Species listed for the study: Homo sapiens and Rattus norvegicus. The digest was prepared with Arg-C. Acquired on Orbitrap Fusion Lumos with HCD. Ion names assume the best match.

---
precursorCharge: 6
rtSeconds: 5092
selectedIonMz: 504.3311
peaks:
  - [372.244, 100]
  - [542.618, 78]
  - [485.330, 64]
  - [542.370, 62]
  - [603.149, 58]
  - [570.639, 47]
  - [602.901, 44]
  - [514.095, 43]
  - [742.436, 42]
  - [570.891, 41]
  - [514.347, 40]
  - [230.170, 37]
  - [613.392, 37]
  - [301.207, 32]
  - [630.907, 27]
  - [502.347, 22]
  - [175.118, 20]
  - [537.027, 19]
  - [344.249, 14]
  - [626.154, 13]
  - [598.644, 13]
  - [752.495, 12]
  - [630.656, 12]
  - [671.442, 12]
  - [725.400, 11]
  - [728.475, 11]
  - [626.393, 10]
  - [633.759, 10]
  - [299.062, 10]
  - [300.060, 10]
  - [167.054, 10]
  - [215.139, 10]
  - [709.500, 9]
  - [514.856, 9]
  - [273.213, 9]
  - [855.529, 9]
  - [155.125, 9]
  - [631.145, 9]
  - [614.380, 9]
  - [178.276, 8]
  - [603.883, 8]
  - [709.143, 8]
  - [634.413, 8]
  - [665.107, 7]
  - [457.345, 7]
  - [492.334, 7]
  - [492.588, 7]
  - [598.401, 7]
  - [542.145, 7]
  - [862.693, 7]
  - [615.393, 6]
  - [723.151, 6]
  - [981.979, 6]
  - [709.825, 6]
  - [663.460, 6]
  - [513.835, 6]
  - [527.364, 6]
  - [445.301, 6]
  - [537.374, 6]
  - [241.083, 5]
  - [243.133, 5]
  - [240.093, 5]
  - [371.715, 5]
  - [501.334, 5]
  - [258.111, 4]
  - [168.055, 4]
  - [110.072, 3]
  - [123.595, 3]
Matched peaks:
* 175.118 = y1 +R
* 537.027 = y10 3+
* 301.207 = b1 +(+229.16)-A
* 372.244 = b2 +A
* 485.330 = b3 +L
* 613.392 = b4 +Q
* 742.436 = b5 +E
* 855.529 = b6 +L
* 725.400 = b5-NH3
* 273.213 = a1
* 344.249 = a2
* 501.334 = p-H2O 6+
* 110.072 = immonium H
* 230.170 = tag ion
Likeliest peptide: (+229.16)-AALQELLSK(+229.16)GLIK(+229.16)LVSK(+229.16)HR
Probability: 90%
Also possible: none found
Modifications: a TMT 6/10/11-plex tag on the N-terminus, a TMT 6/10/11-plex tag on K9, a TMT 6/10/11-plex tag on K13 and a TMT 6/10/11-plex tag on K17 | Intensity explained: 33% | Bond coverage: 8 of 18 | Neutral mass: 3019.943 Da